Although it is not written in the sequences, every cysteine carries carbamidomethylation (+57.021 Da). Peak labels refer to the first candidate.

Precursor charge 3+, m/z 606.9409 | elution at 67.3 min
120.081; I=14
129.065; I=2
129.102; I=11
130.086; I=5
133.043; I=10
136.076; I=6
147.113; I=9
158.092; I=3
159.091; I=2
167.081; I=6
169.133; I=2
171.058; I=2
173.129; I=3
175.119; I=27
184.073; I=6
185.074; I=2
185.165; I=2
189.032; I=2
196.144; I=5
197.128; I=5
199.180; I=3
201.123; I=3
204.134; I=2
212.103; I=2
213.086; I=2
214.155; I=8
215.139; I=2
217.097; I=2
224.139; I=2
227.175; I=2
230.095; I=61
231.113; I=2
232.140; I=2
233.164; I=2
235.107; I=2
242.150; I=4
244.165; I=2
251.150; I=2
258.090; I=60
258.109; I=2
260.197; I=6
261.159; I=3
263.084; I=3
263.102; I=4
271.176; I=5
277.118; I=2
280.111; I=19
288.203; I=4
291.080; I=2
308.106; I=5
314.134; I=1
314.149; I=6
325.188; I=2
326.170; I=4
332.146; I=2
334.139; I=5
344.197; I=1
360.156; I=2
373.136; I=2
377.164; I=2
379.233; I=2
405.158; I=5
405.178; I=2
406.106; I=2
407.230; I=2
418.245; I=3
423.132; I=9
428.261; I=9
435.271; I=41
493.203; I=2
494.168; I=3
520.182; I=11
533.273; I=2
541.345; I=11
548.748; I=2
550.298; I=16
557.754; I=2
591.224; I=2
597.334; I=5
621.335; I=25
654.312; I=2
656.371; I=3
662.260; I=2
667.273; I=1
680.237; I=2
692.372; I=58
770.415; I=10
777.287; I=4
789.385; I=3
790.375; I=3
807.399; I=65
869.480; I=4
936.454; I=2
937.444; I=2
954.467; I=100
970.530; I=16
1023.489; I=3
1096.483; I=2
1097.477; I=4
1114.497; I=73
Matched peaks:
175.119: y1
288.203: y2
435.271: y3
550.298: y4
621.335: y5
692.372: y6
807.399: y7
954.467: y8
1114.497: y9
557.754: y9++
332.146: b3
158.092: y1-NH3
271.176: y2-NH3
418.245: y3-NH3
533.273: y4-NH3
789.385: y7-H2O
790.375: y7-NH3
936.454: y8-H2O
937.444: y8-NH3
1096.483: y9-H2O
1097.477: y9-NH3
548.748: y9-H2O++
314.134: b3-H2O
230.095: internal-PC-CO
233.164: internal-FI-CO
235.107: internal-FD-CO
258.090: internal-PC
258.109: internal-DAA
261.159: internal-FI
263.102: internal-FD
277.118: internal-EF
280.111: internal-CF-CO
308.106: internal-CF
334.139: internal-FDA
373.136: internal-DAAD
405.158: internal-PCF
405.178: internal-FDAA
423.132: internal-CFD
494.168: internal-CFDA
520.182: internal-PCFD
591.224: internal-PCFDA
662.260: internal-PCFDAA
120.081: imm F
133.043: imm C(cam)
Sequence: TTEFEPCFDAADFIR 99%
Modified residues: only the fixed ones
Molecular formula: C81H115N19O27S
Monoisotopic mass: 1817.7931 Da
Mass error: +4.3 ppm
Backbone bonds with an ion: 10 of 14
Protein match: Glycine amidinotransferase, mitochondrial (GATM, P50440)
Location: 246-260
Species: Homo sapiens

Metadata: The sample was obtained from Homo sapiens. Sample details: clinical group: histologically normal; time: fetal; material: liver; extract: basic reversed-phase peptide fractionation; method: basic reversed-phase fractionation, LTQ Orbitrap Elite; fraction: 06. Fragment ions were generated by HCD.